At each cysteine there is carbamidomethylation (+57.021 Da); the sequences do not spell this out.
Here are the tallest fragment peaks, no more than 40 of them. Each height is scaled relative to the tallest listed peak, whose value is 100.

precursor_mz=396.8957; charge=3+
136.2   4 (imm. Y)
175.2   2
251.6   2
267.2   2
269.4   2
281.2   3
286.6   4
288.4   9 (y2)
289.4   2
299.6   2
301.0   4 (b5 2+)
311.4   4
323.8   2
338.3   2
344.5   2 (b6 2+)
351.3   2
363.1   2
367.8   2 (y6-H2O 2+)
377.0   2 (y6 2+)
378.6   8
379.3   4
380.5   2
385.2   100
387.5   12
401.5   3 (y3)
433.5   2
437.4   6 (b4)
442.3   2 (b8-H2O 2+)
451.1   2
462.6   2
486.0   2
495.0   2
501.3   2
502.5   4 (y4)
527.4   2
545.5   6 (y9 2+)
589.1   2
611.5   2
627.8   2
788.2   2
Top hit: VTHVYSTLIR (0.99)
PTMs: none
Molecular formula: C54H89N15O15
Precursor error: -0.8 ppm
Share of listed intensity explained: 20%
Backbone bonds with an ion: 6 of 9
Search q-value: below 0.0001
Observed mass: 1187.665 Da
Order not shown by the fragments: T2-V4, I9-R10

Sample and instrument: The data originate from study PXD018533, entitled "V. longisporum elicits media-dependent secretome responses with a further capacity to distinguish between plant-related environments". Species sampled: Verticillium longisporum. Sample details: strain: Vl43; material: culture supernatant (exoproteome); medium: simulated xylem medium; time: 4 days in test medium after 4 days pre-culture. Digestion was done with trypsin. Instrument: LTQ Orbitrap Velos (fragmentation by CID). Fragment m/z values are accurate only to about 0.5.